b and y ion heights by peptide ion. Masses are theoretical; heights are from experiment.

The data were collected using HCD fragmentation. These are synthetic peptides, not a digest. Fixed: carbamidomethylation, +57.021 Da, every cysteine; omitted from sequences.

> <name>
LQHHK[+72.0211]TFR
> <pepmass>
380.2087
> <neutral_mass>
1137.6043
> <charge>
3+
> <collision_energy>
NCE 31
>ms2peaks
175.12	21.02 (y1)
242.15	12.92 (b2)
258.64	1.62 (b4++)
312.18	5.52 (y4++)
322.19	11.63 (y2)
379.21	14.71 (b3)
380.71	79.39 (y5++)
409.22	2.29 (b6++)
423.24	37.84 (y3)
449.24	100.00 (y6++)
482.75	2.90 (b7++)
513.27	10.12 (y7++)
516.27	1.74 (b4)
623.35	65.72 (y4)
716.38	1.58 (b5)
760.41	57.42 (y5)

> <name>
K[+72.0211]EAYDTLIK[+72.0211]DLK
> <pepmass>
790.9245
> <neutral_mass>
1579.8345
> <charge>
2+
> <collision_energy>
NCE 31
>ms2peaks
147.11	38.18 (y1)
260.20	27.22 (y2)
330.17	93.55 (b2)
375.22	24.35 (y3)
401.20	100.00 (b3)
564.27	11.67 (b4)
575.34	89.21 (y4)
679.29	6.70 (b5)
688.42	24.35 (y5)
801.51	9.45 (y6)
893.43	21.26 (b7)
902.56	25.93 (y7)
1006.51	3.83 (b8)
1017.58	47.66 (y8)
1180.65	32.54 (y9)
1251.68	62.79 (y10)
1380.73	15.06 (y11)

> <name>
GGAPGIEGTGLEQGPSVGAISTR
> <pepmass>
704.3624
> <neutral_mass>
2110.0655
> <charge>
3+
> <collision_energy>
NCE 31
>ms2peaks
115.05	2.20 (b2)
175.12	15.83 (y1)
186.09	11.71 (b3)
276.17	6.99 (y2)
283.14	3.78 (b4)
340.16	8.79 (b5)
352.21	1.61 (y7++)
363.20	19.90 (y3)
444.25	24.37 (y9++)
453.25	11.99 (b6)
472.76	4.07 (y10++)
476.28	14.49 (y4)
547.32	12.37 (y5)
582.29	10.85 (b7)
601.31	1.34 (y12++)
604.34	100.00 (y6)
703.41	22.68 (y7)
736.89	0.99 (y15++)
740.36	3.07 (b9)
790.44	19.69 (y8)
797.38	3.36 (b10)
829.92	0.85 (y17++)
887.49	27.59 (y9)
910.46	3.27 (b11)
944.52	34.45 (y10)
963.50	13.13 (y20++)
1039.51	6.95 (b12)
1072.57	9.73 (y11)
1167.56	3.37 (b13)
1201.62	4.11 (y12)
1224.59	7.24 (b14)
1408.67	0.90 (b16)
1529.79	0.60 (y16)

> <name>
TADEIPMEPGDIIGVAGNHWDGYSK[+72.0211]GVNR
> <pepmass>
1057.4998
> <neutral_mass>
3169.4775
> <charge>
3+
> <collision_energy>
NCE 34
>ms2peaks
173.09	29.20 (b2)
175.12	22.83 (y1)
288.12	73.78 (b3)
289.16	8.53 (y2)
388.23	3.79 (y3)
417.16	100.00 (b4)
445.25	17.19 (y4)
530.25	15.49 (b5)
627.30	4.07 (b6)
627.30	4.07 (y10++)
645.37	7.28 (y5)
695.83	5.81 (y11++)
732.40	15.41 (y6)
781.36	3.41 (y13++)
816.88	9.71 (y14++)
894.92	14.16 (y16++)
951.47	20.75 (y17++)
952.48	84.96 (y8)
1008.01	11.49 (y18++)
1065.52	3.00 (y19++)
1067.51	29.39 (y9)
1094.03	4.46 (y20++)
1142.56	70.51 (y21++)
1207.08	6.74 (y22++)
1253.59	33.42 (y10)
1272.60	4.42 (y23++)
1321.13	49.95 (y24++)
1390.65	22.50 (y11)
1499.70	3.15 (y27++)
1504.69	7.84 (y12)
1561.71	28.08 (y13)
1632.75	31.03 (y14)
1731.82	5.45 (y15)
1788.84	31.69 (y16)
1901.93	12.07 (y17)

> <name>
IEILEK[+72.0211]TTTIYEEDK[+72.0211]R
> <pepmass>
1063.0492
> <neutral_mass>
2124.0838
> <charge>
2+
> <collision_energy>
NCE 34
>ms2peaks
175.12	100.00 (y1)
243.13	56.49 (b2)
375.24	28.34 (y2)
911.41	29.86 (y6)
1024.49	20.65 (y7)
1125.54	25.10 (y8)
1226.59	37.96 (y9)
1327.64	37.38 (y10)

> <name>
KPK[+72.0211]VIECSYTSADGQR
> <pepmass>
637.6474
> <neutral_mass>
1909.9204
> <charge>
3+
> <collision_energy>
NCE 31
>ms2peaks
175.12	100.00 (y1)
226.15	9.06 (b2)
303.18	1.47 (y2)
317.15	2.20 (y6++)
319.72	6.37 (b5++)
360.20	34.20 (y3)
384.24	15.97 (b6++)
426.27	5.60 (b3)
449.21	21.19 (y8++)
475.23	32.45 (y4)
525.34	15.41 (b4)
546.26	36.55 (y5)
633.30	94.78 (y6)
734.34	82.81 (y7)
767.47	29.32 (b6)
897.41	25.22 (y8)
984.44	10.39 (y9)

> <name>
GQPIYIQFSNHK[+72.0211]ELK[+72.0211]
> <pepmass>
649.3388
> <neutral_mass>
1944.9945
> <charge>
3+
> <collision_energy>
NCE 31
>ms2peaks
110.07	33.18 (y1++)
186.09	100.00 (b2)
219.13	2.42 (y1)
283.14	4.25 (b3)
331.19	1.89 (y4++)
332.22	0.61 (y2)
396.22	1.02 (b4)
399.72	2.10 (y5++)
461.26	3.33 (y3)
573.79	2.52 (y8++)
637.82	6.68 (y9++)
661.38	12.08 (y4)
694.36	15.54 (y10++)
775.90	85.84 (y11++)
798.44	10.46 (y5)
832.44	26.86 (y12++)
864.44	4.82 (b14++)
880.96	51.95 (y13++)
912.48	7.05 (y6)
999.51	24.94 (y7)
1146.58	26.07 (y8)
1148.57	7.40 (b10)
1274.64	23.99 (y9)
1387.72	13.82 (y10)
1550.78	5.86 (y11)